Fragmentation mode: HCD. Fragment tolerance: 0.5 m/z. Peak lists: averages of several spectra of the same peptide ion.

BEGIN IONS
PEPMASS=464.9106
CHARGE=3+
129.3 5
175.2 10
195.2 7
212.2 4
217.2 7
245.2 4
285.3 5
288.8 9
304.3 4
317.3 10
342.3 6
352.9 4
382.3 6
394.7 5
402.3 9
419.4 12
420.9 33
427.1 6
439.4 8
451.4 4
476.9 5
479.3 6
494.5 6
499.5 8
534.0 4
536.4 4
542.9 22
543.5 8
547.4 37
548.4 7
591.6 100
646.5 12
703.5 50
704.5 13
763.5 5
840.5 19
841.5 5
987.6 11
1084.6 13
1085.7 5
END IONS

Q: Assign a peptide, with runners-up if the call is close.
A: GGPPPFHGVGAPFR (0.99)

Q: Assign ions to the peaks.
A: y(1) (175.2), b(3) (212.2), y(2)-H2O (304.3), y(11)³⁺ (394.7), y(3)-NH3 (402.3), y(3) (419.4), y(8)²⁺ (420.9), y(9)²⁺ (494.5), y(10)²⁺ (542.9), y(5) (547.4), y(5) M+1 (548.4), y(11)²⁺ (591.6), y(6) (646.5), y(7) (703.5), y(7) M+1 (704.5), y(8) (840.5), y(8) M+1 (841.5), y(9) (987.6), y(10) (1084.6), y(10) M+1 (1085.7)

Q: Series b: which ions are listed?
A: b3.

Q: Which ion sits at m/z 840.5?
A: m/z 840.5 is due to y(8), that is, the last 8 residues (HGVGAPFR), charge 1+.

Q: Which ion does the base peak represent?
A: It is y(11)²⁺ at m/z 591.6: the last 11 residues (PPFHGVGAPFR), charge 2+.

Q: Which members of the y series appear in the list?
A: y1, y3, y5, y6, y7, y8, y9, y10 and y11.